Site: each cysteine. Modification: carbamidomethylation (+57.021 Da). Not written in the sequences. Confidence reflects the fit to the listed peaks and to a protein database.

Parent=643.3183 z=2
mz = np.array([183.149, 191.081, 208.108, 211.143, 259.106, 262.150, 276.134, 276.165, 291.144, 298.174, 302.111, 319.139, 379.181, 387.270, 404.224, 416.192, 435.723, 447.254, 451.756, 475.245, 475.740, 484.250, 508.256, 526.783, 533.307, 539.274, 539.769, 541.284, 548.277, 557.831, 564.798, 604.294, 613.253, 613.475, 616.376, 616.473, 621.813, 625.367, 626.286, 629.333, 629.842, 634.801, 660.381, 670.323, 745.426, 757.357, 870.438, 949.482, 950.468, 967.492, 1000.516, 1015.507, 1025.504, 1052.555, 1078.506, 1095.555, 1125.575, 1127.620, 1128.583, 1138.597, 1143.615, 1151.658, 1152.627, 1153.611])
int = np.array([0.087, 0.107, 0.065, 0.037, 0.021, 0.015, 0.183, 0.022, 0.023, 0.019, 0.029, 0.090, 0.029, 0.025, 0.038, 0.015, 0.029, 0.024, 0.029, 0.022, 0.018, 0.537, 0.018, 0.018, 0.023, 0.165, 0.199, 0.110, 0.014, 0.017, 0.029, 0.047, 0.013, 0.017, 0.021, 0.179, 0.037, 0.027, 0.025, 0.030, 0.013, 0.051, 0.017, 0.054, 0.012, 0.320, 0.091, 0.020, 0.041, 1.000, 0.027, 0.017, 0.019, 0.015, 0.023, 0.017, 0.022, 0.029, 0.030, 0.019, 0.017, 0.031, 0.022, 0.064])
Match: (carb)-FQPISEHQTR (confident)
Mods: carbamylation on the N-terminus
Calculated mass: 1284.6211 Da
Precursor error: +0.7 ppm
Share of listed intensity explained: 72%
Bonds covered: 8 of 9
Source protein: A-kinase anchor protein 9 (AKAP9, Q99996)
Residues: 2100-2109
Species: Homo sapiens
Observed mass: 1284.622 Da
Marked peaks: 967.49 -> y8; 484.25 -> y8²⁺; 757.36 -> y6; 539.77 -> y9-NH3²⁺; 539.27 -> y9-H2O²⁺; 541.28 -> y4; 191.08 -> b1; 870.44 -> y7; 319.14 -> b2; 183.15 -> internal PI-CO; 670.32 -> y5; 634.80 -> precursor-NH3²⁺; 950.47 -> y8-NH3; 404.22 -> y3; 211.14 -> internal PI; 302.11 -> b2-NH3; 379.18 -> y6²⁺; 435.72 -> y7²⁺; 291.14 -> a2; 475.25 -> y8-H2O²⁺; 276.17 -> y2; 949.48 -> y8-H2O; 298.17 -> internal PIS; 475.74 -> y8-NH3²⁺; 1095.56 -> y9; 416.19 -> b3; 548.28 -> y9²⁺

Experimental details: Sample: Homo sapiens. Conditions of this sample: strain: BT-474; material: cultured breast cancer cells; extract: full proteome, hydrophilic strong anion exchange fractionation; fraction: 5. Digestion was done with trypsin. Fragmentation was carried out by HCD.